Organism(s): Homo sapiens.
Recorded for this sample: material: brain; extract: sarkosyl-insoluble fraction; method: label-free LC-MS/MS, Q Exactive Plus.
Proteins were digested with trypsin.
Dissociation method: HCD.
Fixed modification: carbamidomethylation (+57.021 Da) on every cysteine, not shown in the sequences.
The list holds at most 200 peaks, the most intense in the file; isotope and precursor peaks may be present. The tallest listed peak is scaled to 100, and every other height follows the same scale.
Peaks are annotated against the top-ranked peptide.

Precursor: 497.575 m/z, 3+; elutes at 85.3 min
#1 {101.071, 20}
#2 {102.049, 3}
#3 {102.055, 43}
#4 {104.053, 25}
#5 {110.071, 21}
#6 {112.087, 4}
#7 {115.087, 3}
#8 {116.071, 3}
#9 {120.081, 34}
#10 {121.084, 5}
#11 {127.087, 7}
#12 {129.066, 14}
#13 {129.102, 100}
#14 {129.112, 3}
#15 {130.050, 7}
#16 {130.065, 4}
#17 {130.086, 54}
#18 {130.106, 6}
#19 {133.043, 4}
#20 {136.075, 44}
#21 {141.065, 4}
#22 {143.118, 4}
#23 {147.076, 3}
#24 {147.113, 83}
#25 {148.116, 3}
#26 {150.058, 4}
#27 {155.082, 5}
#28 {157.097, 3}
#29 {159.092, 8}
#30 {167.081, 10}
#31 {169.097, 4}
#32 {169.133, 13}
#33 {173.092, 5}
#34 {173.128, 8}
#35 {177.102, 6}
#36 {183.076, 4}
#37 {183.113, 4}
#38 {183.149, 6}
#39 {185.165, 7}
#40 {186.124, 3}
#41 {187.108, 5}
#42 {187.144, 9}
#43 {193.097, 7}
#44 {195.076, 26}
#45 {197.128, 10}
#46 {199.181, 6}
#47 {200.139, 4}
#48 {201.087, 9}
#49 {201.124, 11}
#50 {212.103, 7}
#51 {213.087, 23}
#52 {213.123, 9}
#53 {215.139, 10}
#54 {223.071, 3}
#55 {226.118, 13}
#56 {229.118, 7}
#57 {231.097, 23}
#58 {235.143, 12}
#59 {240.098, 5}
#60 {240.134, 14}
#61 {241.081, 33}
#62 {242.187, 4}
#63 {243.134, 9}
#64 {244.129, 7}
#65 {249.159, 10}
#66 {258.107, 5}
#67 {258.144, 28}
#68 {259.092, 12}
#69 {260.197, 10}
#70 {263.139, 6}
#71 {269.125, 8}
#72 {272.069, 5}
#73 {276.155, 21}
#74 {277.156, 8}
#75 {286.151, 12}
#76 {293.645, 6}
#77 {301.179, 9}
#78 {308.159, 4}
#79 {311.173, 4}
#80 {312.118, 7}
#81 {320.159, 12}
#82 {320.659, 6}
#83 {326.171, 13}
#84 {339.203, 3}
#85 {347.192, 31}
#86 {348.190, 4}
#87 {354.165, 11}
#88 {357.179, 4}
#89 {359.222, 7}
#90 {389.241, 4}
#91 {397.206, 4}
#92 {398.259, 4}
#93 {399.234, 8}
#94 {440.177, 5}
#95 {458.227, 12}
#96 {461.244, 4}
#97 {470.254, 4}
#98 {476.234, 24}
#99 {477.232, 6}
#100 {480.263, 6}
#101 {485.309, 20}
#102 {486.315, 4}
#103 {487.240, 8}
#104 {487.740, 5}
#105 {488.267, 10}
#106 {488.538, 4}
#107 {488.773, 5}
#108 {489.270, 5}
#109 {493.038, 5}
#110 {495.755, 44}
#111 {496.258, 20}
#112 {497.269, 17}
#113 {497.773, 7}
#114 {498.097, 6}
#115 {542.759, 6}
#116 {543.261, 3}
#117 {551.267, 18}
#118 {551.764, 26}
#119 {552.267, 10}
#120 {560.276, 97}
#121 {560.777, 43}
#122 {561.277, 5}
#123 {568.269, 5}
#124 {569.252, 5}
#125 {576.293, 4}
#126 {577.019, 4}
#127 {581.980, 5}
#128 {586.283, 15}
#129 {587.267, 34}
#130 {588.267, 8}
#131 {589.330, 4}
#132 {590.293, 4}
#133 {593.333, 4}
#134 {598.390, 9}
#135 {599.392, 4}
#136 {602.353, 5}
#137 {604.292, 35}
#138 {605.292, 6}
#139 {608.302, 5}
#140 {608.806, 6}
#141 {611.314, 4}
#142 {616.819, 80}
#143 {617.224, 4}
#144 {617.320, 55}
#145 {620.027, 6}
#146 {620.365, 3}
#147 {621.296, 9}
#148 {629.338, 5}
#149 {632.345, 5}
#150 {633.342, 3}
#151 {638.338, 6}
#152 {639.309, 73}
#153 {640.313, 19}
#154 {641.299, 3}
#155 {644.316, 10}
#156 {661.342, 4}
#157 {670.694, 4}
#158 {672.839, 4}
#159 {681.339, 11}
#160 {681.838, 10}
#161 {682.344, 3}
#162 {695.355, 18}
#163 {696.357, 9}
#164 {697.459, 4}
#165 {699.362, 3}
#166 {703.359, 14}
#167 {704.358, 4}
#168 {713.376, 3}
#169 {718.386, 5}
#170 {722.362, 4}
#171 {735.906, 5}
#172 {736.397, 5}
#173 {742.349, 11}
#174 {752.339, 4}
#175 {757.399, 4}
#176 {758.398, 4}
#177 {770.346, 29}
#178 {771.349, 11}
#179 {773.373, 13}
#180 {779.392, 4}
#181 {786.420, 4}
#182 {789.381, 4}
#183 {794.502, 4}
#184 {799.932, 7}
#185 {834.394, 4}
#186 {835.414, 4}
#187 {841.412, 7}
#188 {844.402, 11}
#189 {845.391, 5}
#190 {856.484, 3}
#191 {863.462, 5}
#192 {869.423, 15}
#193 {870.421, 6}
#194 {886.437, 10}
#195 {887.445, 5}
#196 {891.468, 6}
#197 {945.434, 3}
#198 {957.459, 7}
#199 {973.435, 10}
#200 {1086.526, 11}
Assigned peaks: 147.113 [y1+ +K], 276.155 [y2+ +E], 347.192 [y3+ +A], 476.234 [y4+ +E], 604.292 [y5+ +Q], 703.359 [y6+ +V], 834.394 [y7+ +M], 495.755 [y8++ +R], 560.276 [y9++ +E], 616.819 [y10++ +I], 681.339 [y11++ +E], 259.092 [b2+ +EE], 129.102 [y1-H2O+], 130.086 [y1-NH3+], 258.144 [y2-H2O+], 458.227 [y4-H2O+], 586.283 [y5-H2O+], 587.267 [y5-NH3+], 293.645 [y5-H2O++], 487.240 [y8-NH3++], 551.267 [y9-H2O++], 551.764 [y9-NH3++], 608.302 [y10-NH3++], 241.081 [b2-H2O+], 354.165 [b3-H2O+], 639.309 [b5-H2O+], 320.159 [b5-H2O++], 770.346 [b6-H2O+], 869.423 [b7-H2O+], 102.055 [a1+], 231.097 [a2+], 173.092 [int(EA-CO)], 183.076 [int(EA-H2O)], 201.087 [int(EA)], 215.139 [int(EI-CO)], 240.098 [int(QE-H2O)], 243.134 [int(EI)], 258.107 [int(QE)], 286.151 [int(ER)], 357.179 [int(VQE)], 399.234 [int(IER)], 101.071 [imm(Q)], 104.053 [imm(M)], 112.087 [imm(R-NH3)], 129.112 [imm(R)], 148.116 [y1+ 13C], 277.156 [y2+ 13C], 320.659 [b5-H2O++ 13C], 487.740 [y8-NH3++ 13C], 496.258 [y8++ 13C], 552.267 [y9-NH3++ 13C], 560.777 [y9++ 13C], 561.277 [y9++ 13C2], 588.267 [y5-NH3+ 13C], 605.292 [y5+ 13C], 608.806 [y10-NH3++ 13C], 617.320 [y10++ 13C], 640.313 [b5-H2O+ 13C], 681.838 [y11++ 13C], 682.344 [y11++ 13C2], 704.358 [y6+ 13C], 771.349 [b6-H2O+ 13C], 870.421 [b7-H2O+ 13C]
Candidate: EEIERMVQEAEK
Posterior probability: 0.99
PTMs: none
Theoretical neutral mass: 1489.7083 Da
Backbone bonds with an ion: 11 of 11
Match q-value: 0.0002
Taxon: Homo sapiens